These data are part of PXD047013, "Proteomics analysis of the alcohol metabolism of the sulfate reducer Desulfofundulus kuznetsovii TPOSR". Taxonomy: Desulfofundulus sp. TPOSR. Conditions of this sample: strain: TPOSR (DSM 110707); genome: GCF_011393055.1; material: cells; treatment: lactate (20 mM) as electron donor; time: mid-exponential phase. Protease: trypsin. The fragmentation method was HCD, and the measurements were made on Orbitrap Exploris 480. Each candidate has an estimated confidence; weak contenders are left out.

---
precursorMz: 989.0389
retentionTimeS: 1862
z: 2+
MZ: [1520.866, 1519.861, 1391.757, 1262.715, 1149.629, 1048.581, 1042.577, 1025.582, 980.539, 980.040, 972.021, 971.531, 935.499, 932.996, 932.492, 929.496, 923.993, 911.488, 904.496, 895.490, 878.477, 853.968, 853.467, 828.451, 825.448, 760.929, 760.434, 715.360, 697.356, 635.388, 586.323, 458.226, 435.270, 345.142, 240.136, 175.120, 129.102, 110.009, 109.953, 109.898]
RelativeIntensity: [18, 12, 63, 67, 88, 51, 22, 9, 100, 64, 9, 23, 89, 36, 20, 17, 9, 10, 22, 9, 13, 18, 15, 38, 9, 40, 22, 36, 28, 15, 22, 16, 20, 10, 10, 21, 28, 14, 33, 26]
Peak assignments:
175.120 → y(1)
435.270 → y(3)
635.388 → y(5)
878.477 → y(7)
935.499 → y(8)
1048.581 → y(9)
1149.629 → y(10)
1262.715 → y(11)
1391.757 → y(12)
1519.861 → y(13)
760.434 → y(13)++
853.467 → y(15)++
932.492 → y(17)++
458.226 → b(5)
586.323 → b(6)
715.360 → b(7)
828.451 → b(8)
929.496 → b(9)
1042.577 → b(10)
923.993 → y(17)-NH3++
697.356 → b(7)-H2O
911.488 → b(9)-H2O
980.040 → parent-H2O++
345.142 → internal NET
760.929 → y(13)++ isotope
853.968 → y(15)++ isotope
932.996 → y(17)++ isotope
980.539 → parent-H2O++ isotope
1520.866 → y(13) isotope
Candidate peptides:
1) IGTGEKELTLGNETVLFR: very strong, 99%
Modified residues: none
Chemical formula: C87H145N23O29
From protein: CO-methylating acetyl-CoA synthase corrinoid iron-sulfur protein large subunit (SAMN02745219_00979, A0A1M6DNA6)
Protein positions: 66-83
Neutral mass: 1976.063 Da
Stretches of unproven order: G2-T3, G4-E5, N12-E13, T14-V15, L16-F17